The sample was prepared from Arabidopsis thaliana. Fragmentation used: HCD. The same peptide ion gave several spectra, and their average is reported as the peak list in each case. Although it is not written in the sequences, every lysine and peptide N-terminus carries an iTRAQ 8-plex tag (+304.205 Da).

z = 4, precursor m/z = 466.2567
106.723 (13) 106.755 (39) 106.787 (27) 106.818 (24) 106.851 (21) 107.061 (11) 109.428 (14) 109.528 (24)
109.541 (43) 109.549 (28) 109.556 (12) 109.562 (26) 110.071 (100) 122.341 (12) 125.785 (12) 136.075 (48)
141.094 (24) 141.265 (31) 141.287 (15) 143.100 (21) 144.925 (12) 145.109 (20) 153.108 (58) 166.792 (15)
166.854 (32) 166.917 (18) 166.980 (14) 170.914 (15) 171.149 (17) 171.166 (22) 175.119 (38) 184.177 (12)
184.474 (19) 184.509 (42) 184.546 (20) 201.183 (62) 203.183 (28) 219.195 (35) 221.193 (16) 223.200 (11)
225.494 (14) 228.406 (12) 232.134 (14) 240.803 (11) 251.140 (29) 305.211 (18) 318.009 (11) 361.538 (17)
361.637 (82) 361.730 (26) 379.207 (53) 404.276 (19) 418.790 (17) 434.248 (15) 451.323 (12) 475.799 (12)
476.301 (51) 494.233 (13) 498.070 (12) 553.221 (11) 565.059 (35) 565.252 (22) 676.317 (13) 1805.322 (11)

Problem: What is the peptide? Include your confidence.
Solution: VKDMSQADFGR
Probability: 0.99

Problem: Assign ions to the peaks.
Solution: 175.119 is y1, 232.134 is y2, 305.211 is intact tag, 379.207 is y3, 404.276 is b1, 418.790 is b2 2+, 476.301 is b3 2+, 494.233 is y4, 565.252 is y5, 676.317 is y6-NH3